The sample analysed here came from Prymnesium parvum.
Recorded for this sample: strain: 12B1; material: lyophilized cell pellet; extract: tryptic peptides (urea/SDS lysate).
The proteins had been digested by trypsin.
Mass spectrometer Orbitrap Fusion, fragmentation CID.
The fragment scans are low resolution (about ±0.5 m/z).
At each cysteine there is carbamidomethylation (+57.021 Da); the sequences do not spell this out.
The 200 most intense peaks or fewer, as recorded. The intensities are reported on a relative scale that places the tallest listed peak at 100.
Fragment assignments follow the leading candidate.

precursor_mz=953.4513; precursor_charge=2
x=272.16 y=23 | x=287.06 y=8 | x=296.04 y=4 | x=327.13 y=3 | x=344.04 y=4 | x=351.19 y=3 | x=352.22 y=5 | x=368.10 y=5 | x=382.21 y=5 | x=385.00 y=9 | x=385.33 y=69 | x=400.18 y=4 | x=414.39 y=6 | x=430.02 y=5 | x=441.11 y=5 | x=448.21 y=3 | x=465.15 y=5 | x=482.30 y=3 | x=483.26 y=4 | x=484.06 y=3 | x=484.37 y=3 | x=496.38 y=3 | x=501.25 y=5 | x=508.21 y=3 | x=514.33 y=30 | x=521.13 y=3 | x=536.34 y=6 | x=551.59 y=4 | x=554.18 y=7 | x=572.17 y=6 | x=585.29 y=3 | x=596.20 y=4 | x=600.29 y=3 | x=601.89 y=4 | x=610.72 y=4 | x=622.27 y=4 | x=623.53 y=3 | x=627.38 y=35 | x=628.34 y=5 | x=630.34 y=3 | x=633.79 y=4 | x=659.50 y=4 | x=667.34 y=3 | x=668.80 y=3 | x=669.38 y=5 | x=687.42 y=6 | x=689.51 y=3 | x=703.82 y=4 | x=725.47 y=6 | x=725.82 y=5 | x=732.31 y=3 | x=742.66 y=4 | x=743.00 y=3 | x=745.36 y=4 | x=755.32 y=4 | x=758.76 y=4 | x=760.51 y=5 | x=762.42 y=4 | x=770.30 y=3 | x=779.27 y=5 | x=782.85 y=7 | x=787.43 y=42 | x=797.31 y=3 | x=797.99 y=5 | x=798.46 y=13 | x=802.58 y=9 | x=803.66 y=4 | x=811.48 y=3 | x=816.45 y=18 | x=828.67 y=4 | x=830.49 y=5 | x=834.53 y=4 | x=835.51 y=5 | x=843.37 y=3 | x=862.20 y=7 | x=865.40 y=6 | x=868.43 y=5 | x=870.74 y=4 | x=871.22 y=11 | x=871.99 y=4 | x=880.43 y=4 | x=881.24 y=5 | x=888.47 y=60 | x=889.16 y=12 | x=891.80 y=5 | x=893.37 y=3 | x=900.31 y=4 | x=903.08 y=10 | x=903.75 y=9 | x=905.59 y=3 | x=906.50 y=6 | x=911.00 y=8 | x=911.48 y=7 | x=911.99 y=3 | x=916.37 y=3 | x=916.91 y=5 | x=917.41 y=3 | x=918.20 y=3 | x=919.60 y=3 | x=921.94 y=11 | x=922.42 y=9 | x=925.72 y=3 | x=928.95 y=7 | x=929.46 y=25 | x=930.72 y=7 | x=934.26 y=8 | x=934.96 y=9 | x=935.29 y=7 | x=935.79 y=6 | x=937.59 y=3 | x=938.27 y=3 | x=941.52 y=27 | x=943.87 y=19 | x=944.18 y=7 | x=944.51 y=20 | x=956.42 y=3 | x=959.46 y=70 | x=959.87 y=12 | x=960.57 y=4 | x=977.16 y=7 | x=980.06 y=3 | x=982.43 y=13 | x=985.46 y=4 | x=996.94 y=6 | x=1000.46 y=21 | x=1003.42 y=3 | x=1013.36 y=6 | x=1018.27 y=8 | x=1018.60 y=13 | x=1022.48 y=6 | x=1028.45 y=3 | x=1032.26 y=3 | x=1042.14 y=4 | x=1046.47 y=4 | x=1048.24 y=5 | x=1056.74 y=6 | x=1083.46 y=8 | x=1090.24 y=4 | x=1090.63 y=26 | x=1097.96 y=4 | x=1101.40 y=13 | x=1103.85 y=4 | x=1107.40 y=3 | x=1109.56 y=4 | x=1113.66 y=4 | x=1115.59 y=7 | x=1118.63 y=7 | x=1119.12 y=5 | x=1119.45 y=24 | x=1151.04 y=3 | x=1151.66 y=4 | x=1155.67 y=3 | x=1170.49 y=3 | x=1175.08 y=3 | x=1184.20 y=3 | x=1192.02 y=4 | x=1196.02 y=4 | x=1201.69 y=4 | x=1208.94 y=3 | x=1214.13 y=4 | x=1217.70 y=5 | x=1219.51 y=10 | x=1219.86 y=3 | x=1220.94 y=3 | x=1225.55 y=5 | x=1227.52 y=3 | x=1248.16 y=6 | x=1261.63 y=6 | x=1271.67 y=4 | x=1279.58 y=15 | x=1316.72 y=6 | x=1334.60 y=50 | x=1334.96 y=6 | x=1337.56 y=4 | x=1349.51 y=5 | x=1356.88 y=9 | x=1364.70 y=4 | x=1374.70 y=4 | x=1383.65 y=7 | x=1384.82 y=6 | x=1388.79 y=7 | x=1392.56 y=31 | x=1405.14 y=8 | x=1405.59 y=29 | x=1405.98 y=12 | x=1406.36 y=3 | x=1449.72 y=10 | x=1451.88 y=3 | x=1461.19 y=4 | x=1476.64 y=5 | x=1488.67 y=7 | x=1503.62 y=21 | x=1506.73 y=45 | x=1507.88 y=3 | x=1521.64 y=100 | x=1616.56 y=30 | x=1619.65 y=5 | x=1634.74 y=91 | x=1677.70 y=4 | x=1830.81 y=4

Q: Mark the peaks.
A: y2 272.16, b4 287.06, b5-H2O 382.21, y3 385.33, b5 400.18, b6-H2O 483.26, b6 501.25, y4 514.33, y5 627.38, y5 13C 628.34, b8-H2O 669.38, b8 687.42, y6 787.43, b9-H2O 798.46, b9 816.45, y7 888.47, b10-H2O 929.46, y8-H2O 941.52, parent-H2O²⁺ 944.51, y8 959.46, b11-H2O 1000.46, b11 1018.60, y9 1090.63, b12 1119.45, y10 1219.51, b13 1279.58, y11 1334.60, b14-H2O 1374.70, b14 1392.56, y12 1405.59, y13-H2O 1488.67, b15-H2O 1503.62, y13 1506.73, y13 13C 1507.88, b15 1521.64, b16 1634.74

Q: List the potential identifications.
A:
#1 SAGALTADEMATCLELPR - 0.99

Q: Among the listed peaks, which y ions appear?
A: y2, y3, y4, y5, y6, y7, y8, y9, y10, y11, y12 and y13.

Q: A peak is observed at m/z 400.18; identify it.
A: m/z 400.18: b5, the first 5 residues (SAGAL), charge 1+.